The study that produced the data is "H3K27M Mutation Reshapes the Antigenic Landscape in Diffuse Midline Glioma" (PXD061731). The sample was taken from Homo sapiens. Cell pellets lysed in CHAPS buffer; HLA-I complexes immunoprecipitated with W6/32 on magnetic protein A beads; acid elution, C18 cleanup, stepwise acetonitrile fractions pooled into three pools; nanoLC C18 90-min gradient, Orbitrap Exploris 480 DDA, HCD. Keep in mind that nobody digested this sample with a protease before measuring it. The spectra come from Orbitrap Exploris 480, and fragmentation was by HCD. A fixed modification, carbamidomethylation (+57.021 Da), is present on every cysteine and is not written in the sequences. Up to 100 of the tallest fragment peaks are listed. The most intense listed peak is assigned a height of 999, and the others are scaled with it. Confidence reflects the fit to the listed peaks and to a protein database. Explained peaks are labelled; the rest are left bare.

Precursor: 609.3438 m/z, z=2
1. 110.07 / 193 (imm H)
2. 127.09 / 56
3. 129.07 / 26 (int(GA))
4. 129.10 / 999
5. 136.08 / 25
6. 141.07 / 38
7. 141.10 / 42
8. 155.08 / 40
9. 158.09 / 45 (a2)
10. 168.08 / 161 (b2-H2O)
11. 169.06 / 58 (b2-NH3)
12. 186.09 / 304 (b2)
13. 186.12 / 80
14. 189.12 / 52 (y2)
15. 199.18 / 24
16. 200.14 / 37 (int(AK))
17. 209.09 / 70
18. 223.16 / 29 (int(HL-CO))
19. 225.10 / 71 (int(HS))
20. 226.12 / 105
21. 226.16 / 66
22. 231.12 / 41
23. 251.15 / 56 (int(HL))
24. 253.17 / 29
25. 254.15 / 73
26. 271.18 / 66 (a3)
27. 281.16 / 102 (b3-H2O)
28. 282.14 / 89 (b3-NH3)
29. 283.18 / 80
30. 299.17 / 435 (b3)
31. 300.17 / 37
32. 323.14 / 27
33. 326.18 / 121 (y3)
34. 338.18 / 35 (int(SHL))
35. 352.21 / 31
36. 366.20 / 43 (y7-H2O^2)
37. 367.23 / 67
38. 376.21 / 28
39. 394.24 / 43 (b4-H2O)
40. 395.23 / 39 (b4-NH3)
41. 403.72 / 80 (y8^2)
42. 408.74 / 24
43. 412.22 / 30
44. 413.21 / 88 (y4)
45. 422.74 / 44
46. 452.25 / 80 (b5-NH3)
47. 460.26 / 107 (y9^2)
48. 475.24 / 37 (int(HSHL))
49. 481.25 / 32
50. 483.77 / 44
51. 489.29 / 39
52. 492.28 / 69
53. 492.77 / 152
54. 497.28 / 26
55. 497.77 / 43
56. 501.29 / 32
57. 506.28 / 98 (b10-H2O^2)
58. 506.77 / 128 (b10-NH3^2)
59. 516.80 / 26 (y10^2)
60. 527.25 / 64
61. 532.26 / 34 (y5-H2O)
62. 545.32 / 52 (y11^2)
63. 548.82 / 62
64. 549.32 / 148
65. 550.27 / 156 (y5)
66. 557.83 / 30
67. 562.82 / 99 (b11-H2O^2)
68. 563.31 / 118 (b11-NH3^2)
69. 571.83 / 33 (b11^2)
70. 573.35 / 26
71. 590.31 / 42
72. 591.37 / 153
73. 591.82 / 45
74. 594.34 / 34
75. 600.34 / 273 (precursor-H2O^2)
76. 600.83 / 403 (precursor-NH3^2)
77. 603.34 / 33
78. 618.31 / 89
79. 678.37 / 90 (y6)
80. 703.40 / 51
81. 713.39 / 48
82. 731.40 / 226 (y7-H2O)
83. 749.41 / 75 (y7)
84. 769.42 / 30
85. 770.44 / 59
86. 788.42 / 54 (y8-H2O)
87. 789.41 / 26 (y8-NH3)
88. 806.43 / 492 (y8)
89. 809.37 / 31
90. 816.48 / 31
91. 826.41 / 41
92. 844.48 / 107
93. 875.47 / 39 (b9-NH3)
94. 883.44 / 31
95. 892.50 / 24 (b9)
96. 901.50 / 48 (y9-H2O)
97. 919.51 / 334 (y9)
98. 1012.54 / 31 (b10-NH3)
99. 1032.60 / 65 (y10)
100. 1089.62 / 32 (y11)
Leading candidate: QGIIGAKHSHLG (near certain, 99%)
PTMs: none
Precursor error: +4.4 ppm
Taxon: Homo sapiens
Observed mass: 1216.673 Da